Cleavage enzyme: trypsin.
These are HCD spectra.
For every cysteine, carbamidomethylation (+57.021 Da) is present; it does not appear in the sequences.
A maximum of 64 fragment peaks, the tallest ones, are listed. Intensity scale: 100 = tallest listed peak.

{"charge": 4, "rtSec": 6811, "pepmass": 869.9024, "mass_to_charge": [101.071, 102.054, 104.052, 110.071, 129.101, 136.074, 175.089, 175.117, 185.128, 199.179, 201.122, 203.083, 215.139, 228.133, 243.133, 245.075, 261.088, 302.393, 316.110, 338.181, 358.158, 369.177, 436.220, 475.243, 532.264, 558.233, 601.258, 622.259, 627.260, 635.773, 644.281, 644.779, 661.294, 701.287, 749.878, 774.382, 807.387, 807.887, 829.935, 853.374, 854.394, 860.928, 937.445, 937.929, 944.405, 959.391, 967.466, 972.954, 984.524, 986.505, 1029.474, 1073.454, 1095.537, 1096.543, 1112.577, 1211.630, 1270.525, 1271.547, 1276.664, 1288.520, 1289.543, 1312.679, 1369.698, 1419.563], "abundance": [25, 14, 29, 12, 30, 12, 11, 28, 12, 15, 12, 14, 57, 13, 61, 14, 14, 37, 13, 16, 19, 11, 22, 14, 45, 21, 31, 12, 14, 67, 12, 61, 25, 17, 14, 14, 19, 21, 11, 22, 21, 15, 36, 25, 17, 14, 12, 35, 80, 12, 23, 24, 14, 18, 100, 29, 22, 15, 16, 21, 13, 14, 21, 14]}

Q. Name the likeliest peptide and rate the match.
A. LEDAEKEEEQSMLAMEDEGTVQLPLEGHYR [almost certain, 99%]

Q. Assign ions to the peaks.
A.
mz,ion
175.117,y1 +R
338.181,y2 +Y
475.243,y3 +H
532.264,y4 +G
661.294,y5 +E
774.382,y6 +L
436.220,y7^2 +P
984.524,y8 +L
1112.577,y9 +Q
1211.630,y10 +V
1312.679,y11 +T
1369.698,y12 +G
749.878,y13^2 +E
807.387,y14^2 +D
937.445,y16^2 +ME
972.954,y17^2 +A
1029.474,y18^2 +L
243.133,b2 +LE
358.158,b3 +D
558.233,b5 +AE
944.405,b8 +KEE
1073.454,b9 +E
601.258,b10^2 +Q
1288.520,b11 +S
644.779,b11^2
1419.563,b12 +M
644.281,y5-NH3
854.394,y7-NH3
967.466,y8-NH3
1095.537,y9-NH3
1270.525,b11-H2O
1271.547,b11-NH3
635.773,b11-H2O^2
701.287,b12-H2O^2
215.139,a2
175.089,internal-AM-CO
185.128,internal-LA
201.122,internal-TV
203.083,internal-AM
228.133,internal-VQ
245.075,internal-ED
261.088,internal-ME
316.110,internal-EDA
101.071,immonium Q
102.054,immonium E
104.052,immonium M
110.071,immonium H
136.074,immonium Y
807.887,y14^2 M+1
1096.543,y9-NH3 M+1
1289.543,b11 M+1

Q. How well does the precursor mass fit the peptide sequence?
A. m/z (calc) = 869.9013; error = +1.3 ppm.

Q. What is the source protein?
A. Sodium-driven chloride bicarbonate exchanger (Slc4a10, Q5DTL9, Mus musculus), residues 1047 to 1076; the same sequence is also encoded elsewhere (other genes: 1).

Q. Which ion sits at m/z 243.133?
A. The peak at m/z 243.133 comes from b2, that is, the first 2 residues (LE), charge 1+.